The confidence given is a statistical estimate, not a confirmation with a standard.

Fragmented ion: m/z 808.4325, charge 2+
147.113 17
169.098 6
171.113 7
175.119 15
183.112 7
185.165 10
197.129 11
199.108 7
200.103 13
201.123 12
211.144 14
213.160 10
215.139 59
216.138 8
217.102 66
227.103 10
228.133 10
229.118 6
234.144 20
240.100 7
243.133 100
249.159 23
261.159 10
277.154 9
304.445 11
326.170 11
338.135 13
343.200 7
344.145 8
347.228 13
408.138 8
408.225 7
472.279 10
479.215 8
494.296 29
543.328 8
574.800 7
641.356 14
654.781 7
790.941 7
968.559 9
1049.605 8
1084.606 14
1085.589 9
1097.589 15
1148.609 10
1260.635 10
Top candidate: LEIYEDVLFFLSK, 99%
Modifications: none
Elemental formula: C79H118N14O22
Calculated mass: 1614.8545 Da
Precursor error: -2.5 ppm
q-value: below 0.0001
From protein: Pre-mRNA-processing factor 40 homolog A (PRPF40A, O75400)
Peaks accounted for: y1 147.113; internal LS-H2O 183.112; internal VL-CO 185.165; internal LS 201.123; internal VL 213.160; a2 215.139; y2-H2O 216.138; y2 234.144; b2 243.133; internal IY-CO 249.159; internal LF 261.159; internal IY 277.154; internal EDV 344.145; y3 347.228; internal YED 408.138; internal LFF 408.225; y4 494.296; y5 641.356; y9 1097.589; y10 1260.635

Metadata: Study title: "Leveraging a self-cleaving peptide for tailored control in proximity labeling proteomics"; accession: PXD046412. The sample comes from Homo sapiens. Experimental condition: material: cells; extract: streptavidin pull-down of biotinylated proteins. Digestion: trypsin. Instrument: Q Exactive HF. Processing: isotope clusters collapsed and converted to charge 1; other peaks left as measured.